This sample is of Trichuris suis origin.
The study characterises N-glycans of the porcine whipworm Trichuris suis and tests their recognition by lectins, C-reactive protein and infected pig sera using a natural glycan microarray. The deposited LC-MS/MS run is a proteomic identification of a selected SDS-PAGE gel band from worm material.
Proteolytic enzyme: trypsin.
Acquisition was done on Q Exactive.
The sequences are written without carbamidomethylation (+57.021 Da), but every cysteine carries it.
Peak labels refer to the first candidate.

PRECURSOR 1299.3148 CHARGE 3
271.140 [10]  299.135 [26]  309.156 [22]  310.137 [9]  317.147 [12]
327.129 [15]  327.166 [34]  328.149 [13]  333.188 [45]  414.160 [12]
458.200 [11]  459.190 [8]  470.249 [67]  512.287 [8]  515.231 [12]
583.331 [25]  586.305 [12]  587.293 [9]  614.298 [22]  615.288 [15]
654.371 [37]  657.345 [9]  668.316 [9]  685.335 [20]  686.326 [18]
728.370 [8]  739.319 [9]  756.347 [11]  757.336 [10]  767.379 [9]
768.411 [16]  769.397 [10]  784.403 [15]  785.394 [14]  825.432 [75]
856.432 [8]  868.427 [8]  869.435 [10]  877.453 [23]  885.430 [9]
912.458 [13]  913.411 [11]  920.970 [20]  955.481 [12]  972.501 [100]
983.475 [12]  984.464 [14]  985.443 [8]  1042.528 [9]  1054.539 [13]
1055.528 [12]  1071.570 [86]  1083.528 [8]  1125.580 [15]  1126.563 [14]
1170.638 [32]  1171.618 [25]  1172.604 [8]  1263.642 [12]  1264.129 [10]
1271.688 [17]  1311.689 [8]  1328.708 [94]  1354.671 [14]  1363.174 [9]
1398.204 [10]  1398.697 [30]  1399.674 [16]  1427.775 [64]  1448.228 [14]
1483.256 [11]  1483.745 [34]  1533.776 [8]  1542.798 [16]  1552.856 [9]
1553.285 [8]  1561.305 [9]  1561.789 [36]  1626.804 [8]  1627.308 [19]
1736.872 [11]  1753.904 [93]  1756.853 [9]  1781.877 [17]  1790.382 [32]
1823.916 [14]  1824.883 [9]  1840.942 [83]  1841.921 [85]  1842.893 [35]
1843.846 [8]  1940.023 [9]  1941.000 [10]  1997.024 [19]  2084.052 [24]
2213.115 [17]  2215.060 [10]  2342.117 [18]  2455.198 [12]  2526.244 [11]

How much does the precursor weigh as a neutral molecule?
First m/z − 1.00728, then × 3: 3894.923 Da.

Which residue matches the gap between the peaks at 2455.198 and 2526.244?
Gap 71.046: alanine (A), residue mass 71.037.

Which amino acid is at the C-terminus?
Arginine, R.

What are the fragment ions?
333.19 is y3 +SAR | 470.25 is y4 +H | 583.33 is y5 +I | 654.37 is y6 +A | 768.41 is y7 +N | 825.43 is y8 +G | 972.50 is y9 +F | 1071.57 is y10 +V | 1170.64 is y11 +V | 1271.69 is y12 +T | 1328.71 is y13 +G | 1427.78 is y14 +V | 1542.80 is y15 +D | 1753.90 is y17 +PN | 877.45 is y17^2 | 1840.94 is y18 +S | 920.97 is y18^2 | 1940.02 is y19 +V | 1997.02 is y20 +G | 2084.05 is y21 +S | 1042.53 is y21^2 | 2213.12 is y22 +E | 2342.12 is y23 +Q(deam) | 2455.20 is y24 +L | 2526.24 is y25 +A | 1263.64 is y25^2 | 1363.17 is y27^2 +QA | 1398.70 is y28^2 +A | 1448.23 is y29^2 +V | 1483.75 is y30^2 +A | 1561.79 is y32^2 +GV | 1627.31 is y33^2 +M | 1790.38 is y36^2 +PTQ | 317.15 is b3 +NTT | 955.48 is y9-NH3 | 1054.54 is y10-NH3 | 1311.69 is y13-NH3 | 1736.87 is y17-NH3 | 1823.92 is y18-NH3 | 912.46 is y18-NH3^2 | 1354.67 is y27-NH3^2 | 1553.29 is y32-NH3^2 | 1781.88 is y36-NH3^2 | 299.14 is b3-H2O | 756.35 is b7-H2O | 913.41 is b9-NH3 | 983.48 is b10-H2O | 984.46 is b10-NH3 | 1083.53 is b11-NH3 | 271.14 is AQA internal | 309.16 is PTQ-H2O internal | 327.13 is PND internal | 327.17 is PTQ internal | 414.16 is SPND internal | 515.23 is PTQMG internal | 614.30 is PTQMGV internal

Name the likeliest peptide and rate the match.
- NTTPTQMGVAVAQAALQ(deam)ESGVSPNDVGTVVFGNAIHSAR	strong, 85%
- NTTPTQMGVAVAQ(deam)AALQESGVSPNDVGTVVFGNAIHSAR	very weak, 10%

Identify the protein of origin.
Acetyl-CoA C-acetyltransferase (M513_10372, A0A085NEL3), residues 26 to 64.

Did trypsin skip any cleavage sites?
Count: 0.